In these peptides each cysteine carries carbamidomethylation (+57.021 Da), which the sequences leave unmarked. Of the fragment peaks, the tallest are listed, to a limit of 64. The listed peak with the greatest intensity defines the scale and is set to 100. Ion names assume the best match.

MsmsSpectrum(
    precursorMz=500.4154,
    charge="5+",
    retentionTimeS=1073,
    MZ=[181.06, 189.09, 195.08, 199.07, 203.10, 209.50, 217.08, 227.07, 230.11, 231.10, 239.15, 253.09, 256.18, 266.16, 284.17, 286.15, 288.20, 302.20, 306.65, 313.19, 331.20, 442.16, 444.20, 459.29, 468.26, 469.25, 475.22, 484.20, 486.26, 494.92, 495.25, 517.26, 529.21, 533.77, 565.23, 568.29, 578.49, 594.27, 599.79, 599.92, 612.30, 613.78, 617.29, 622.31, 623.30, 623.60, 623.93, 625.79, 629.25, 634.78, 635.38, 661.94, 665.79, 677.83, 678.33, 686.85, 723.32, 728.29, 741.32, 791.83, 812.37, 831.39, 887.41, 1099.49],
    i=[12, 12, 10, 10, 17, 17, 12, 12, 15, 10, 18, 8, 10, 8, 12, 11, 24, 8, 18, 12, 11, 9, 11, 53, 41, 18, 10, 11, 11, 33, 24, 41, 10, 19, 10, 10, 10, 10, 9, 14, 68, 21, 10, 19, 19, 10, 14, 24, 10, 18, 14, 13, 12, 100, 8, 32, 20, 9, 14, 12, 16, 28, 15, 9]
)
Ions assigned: {"y2-H2O": 266.16, "y2": 284.17, "y5²⁺": 306.65, "y3": 444.20, "y8²⁺": 475.22, "y15³⁺": 599.92, "y5": 612.30, "y16³⁺": 623.60, "y16³⁺ isotope": 623.93, "b18³⁺": 661.94, "y11²⁺": 665.79, "y13²⁺": 791.83, "y7": 812.37}
ID: AVQDTDASQHDHEDHAEPACHK
Confidence: 90%
Calculated mass: 2497.0313 Da
Error: +3.7 ppm
Matched intensity: 19%
Cleavages seen: 10 of 21
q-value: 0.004
Termini: one end was not made by the enzyme
Order taken from the database: A1-D6, S8-Q9, H10-D11, H12-D14, A16-E17, H21-K22

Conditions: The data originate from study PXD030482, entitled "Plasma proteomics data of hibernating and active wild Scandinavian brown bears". Sampled organism(s): Ursus arctos arctos. The sample: material: blood plasma (EDTA); extract: 50K MWCO filter permeate. Cleaved with trypsin. These are HCD spectra acquired on Q Exactive HF.